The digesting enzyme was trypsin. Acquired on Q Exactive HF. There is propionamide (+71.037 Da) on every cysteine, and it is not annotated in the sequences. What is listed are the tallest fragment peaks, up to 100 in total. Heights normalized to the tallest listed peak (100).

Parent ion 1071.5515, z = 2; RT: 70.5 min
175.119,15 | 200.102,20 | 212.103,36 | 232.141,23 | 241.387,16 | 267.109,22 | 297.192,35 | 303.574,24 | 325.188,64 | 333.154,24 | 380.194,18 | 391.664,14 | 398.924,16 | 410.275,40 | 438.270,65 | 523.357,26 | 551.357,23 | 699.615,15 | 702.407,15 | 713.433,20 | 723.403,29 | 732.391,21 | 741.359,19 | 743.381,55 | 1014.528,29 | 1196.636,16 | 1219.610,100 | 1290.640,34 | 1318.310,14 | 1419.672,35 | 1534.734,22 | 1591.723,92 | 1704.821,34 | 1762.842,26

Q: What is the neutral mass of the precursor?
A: Take the m/z, subtract 1.00728, multiply what remains by 2, and you get 2141.088 Da.

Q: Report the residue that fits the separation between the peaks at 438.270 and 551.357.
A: Observed difference: 113.087. Matching residue: leucine or isoleucine (L/I). Residue mass: 113.084.

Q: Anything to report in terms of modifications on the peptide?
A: None to report.

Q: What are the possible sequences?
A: PGGLLLGDEAPNFEANTTIGR (fairly confident, 90%)

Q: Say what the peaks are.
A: 1219.610 y11 | 1591.723 y15 | 438.270 b5 | 325.188 b4 | 410.275 a5 | 212.103 b3 | 1419.672 y13 | 297.192 a4 | 1290.640 y12 | 1704.821 y16 | 723.403 b8 | 523.357 a6 | 232.141 y2 | 551.357 b6 | 1534.734 y14 | 175.119 y1

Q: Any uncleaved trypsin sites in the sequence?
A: No missed cleavages.

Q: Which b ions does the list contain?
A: b3, b4, b5, b6 and b8.